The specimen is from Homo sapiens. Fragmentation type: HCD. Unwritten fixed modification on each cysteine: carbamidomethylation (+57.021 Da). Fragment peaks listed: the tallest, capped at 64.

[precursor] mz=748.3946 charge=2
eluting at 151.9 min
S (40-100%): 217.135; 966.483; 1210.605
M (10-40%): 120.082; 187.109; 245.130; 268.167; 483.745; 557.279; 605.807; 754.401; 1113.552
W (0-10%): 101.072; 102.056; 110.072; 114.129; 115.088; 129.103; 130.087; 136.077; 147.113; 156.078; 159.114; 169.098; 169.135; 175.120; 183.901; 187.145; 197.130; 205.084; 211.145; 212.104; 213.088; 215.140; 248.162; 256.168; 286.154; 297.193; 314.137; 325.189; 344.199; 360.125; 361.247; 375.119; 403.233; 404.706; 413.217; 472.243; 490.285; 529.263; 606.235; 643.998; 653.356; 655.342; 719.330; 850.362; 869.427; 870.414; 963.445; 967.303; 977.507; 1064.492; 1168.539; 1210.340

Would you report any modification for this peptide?
The answer is no.

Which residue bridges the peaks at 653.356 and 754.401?
Gap: 101.045 | Match: threonine (T) | Residue mass: 101.048

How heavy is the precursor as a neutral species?
1494.775 Da, obtained as 2 × (m/z − 1.00728).

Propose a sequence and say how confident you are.
VSVPFPDTYEITK, probability 0.99

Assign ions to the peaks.
102.056 imm(E), 120.082 imm(F), 129.103 y1-H2O, 130.087 y1-NH3, 136.077 imm(Y), 147.113 y1, 159.114 a2, 169.098 b2-H2O, 169.135 internal VP-CO, 187.109 b2, 187.145 internal IT-CO, 197.130 internal VP, 213.088 internal PD, 215.140 internal IT, 217.135 internal PF-CO, 245.130 internal PF, 248.162 y2, 268.167 b3-H2O, 314.137 internal PDT, 344.199 internal VPF, 361.247 y3, 483.745 y8(2+), 490.285 y4, 557.279 y9(2+), 605.807 y10(2+), 653.356 y5, 655.342 y11(2+), 719.330 internal PDTYEI, 754.401 y6, 869.427 y7, 966.483 y8, 1113.552 y9, 1210.605 y10